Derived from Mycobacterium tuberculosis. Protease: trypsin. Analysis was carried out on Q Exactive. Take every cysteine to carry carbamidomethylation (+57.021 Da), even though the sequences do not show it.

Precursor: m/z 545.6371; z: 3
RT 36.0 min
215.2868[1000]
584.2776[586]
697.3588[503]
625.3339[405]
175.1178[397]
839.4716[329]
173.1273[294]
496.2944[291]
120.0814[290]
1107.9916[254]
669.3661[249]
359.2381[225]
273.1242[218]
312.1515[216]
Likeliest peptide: SRPGEGIVTLEHIAR
Confidence: confident, 99%
Lower-ranked matches: none in contention
Formula: C70H119N23O22
Precursor mass error: -0.3 ppm
Share of listed intensity explained: 57%
Backbone bonds with an ion: 7 of 14
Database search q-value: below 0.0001
Neutral mass: 1633.889 Da
Stretches of unproven order: S1-G6, T9-L10, I13-A14
Annotation:
m/z 175.1178: y1
m/z 359.2381: y3
m/z 496.2944: y4
m/z 584.2776: b6
m/z 625.3339: y5
m/z 669.3661: a7
m/z 697.3588: b7
m/z 839.4716: y7